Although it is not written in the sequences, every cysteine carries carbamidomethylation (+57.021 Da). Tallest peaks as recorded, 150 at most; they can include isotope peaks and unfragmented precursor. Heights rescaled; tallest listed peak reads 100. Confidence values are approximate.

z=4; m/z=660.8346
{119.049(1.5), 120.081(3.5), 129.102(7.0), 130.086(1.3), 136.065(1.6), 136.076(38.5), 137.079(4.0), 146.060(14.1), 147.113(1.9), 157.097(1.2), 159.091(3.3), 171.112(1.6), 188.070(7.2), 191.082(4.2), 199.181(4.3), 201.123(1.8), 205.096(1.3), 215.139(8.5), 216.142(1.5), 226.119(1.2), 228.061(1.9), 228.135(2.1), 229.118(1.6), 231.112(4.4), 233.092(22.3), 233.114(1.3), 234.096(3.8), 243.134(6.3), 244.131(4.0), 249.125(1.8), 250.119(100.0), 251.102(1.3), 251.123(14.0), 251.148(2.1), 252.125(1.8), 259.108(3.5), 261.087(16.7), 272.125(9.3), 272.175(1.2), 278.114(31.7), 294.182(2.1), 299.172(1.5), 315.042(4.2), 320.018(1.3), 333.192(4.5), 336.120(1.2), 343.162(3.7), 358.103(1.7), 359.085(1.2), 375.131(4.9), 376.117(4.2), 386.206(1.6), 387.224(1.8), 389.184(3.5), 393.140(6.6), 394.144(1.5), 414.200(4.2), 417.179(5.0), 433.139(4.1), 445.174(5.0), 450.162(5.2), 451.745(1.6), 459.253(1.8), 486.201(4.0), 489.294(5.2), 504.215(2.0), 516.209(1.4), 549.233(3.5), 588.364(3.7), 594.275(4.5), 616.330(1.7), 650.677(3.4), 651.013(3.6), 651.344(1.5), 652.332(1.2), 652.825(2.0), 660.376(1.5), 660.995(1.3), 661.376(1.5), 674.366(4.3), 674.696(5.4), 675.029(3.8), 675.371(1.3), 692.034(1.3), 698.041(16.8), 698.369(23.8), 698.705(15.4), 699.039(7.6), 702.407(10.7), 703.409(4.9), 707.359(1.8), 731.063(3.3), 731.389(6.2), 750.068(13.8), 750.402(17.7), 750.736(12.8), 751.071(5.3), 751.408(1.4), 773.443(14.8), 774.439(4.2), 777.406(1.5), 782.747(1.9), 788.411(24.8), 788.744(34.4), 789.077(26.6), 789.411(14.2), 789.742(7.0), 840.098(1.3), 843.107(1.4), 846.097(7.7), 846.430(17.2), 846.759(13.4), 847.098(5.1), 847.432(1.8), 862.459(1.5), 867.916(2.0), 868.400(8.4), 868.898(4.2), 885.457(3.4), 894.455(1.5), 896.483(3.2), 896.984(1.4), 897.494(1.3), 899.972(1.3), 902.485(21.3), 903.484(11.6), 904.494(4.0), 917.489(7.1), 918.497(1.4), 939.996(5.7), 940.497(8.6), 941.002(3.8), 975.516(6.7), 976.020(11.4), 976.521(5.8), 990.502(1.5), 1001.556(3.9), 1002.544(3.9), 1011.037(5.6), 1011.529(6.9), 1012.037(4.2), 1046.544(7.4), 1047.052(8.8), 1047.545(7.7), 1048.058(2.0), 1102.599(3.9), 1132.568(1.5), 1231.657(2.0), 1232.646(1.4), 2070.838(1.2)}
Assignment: NYDGVAAASFSRAVETVEANVRWK
How sure: confident, 99%
PTMs: none
Chemical formula: C116H178N34O37
Protein match: Thyrotropin-releasing hormone-degrading ectoenzyme (TRHDE, Q9UKU6)
Location: 1029-1052
Protein's organism: Homo sapiens
Precursor neutral mass: 2639.309 Da
Fragment assignments: a2 250.119 | imm(Y) 136.076 | y22^3+ iso1 788.744 | b2 278.114 | y22^3+ iso2 789.077 | y22^3+ 788.411 | y19^3+ iso1 698.369 | y7 902.485 | y21^3+ iso1 750.402 | y19^3+ 698.041 | b2-NH3 261.087 | y19^3+ iso2 698.705 | y6 773.443 | y22^3+ iso3 789.411 | a2 iso1 251.123 | y21^3+ 750.068 | y21^3+ iso2 750.736 | y7 iso1 903.484 | y17^2+ iso1 976.020 | y5 702.407 | int. DGV 272.125 | y19^2+ iso1 1047.052 | y16^2+ iso1 940.497 | y19^2+ iso2 1047.545 | y19^3+ iso3 699.039 | y19^2+ 1046.544 | y1-H2O 129.102 | y17^2+ 975.516 | b3 393.140 | y17^2+ iso2 976.521 | y16^2+ 939.996 | y18^2+ 1011.037 | y18^3+ iso1 674.696 | y21^3+ iso3 751.071 | y3 489.294 | b4 450.162 | b3-H2O 375.131 | y5 iso1 703.409 | y2 333.192 | y18^3+ 674.366 | y6 iso1 774.439 | b3-NH3 376.117 | int. VEAN 414.200 | b4-NH3 433.139 | imm(Y) iso1 137.079 | y7 iso2 904.494 | y8 1001.556 | y9 1102.599 | y16^2+ iso2 941.002 | y18^3+ iso2 675.029 | y4 588.364 | int. DGVA 343.162 | y17^3+ iso1 651.013 | b5 549.233 | imm(F) 120.081 | y17^3+ 650.677 | y7-NH3 885.457 | y20^3+ 731.063 | imm(W) 159.091 | y15^2+ 896.483 | int. GVA 228.135 | y10 1231.657 | y1 147.113 | y6^2+ 387.224 | a2 iso2 252.125 | int. TV 201.123 | y10^2+ 616.330 | y7^2+ 451.745 | int. VE 229.118 | int. VA 171.112 | y17^3+ iso2 651.344 | b3 iso1 394.144 | int. GVAA 299.172 | y15^2+ iso1 896.984 | y1-NH3 130.086 | int. GV 157.097 | int. YDG 336.120

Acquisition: The sample derives from Homo sapiens. The peptides come from proteins digested with trypsin. MS/MS fragmentation: HCD.